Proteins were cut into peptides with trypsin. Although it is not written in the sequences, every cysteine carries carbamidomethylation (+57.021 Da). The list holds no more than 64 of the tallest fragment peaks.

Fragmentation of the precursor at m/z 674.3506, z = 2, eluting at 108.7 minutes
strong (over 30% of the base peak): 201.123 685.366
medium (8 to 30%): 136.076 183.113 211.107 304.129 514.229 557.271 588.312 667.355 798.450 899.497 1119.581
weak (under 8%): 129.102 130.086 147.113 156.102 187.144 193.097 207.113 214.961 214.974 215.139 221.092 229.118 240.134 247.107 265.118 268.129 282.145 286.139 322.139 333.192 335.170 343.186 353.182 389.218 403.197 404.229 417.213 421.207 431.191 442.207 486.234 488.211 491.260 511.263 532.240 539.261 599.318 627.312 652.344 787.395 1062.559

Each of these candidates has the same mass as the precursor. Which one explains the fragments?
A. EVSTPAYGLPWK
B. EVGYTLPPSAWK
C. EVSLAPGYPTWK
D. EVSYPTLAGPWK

B: EVGYTLPPSAWK. The counts of b and y ions that match are 4 for A, 13 for B, 4 for C and 4 for D.

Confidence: 99%
Labelled peaks:
- 147.113: y1
- 333.192: y2
- 404.229: y3
- 491.260: y4
- 588.312: y5
- 685.366: y6
- 343.186: y6^2
- 798.450: y7
- 899.497: y8
- 1062.559: y9
- 1119.581: y10
- 229.118: b2
- 286.139: b3
- 129.102: y1-H2O
- 130.086: y1-NH3
- 667.355: y6-H2O
- 211.107: b2-H2O
- 268.129: b3-H2O
- 431.191: b4-H2O
- 532.240: b5-H2O
- 201.123: a2
- 187.144: internal TL-CO
- 193.097: internal GY-CO
- 215.139: internal TL
- 221.092: internal GY
- 247.107: internal YT-H2O
- 265.118: internal YT
- 282.145: internal PPS
- 304.129: internal GYT-H2O
- 322.139: internal GYT
- 353.182: internal PPSA
- 421.207: internal VGYT
- 442.207: internal PSAW
- 539.261: internal PPSAW
- 136.076: Imm-Y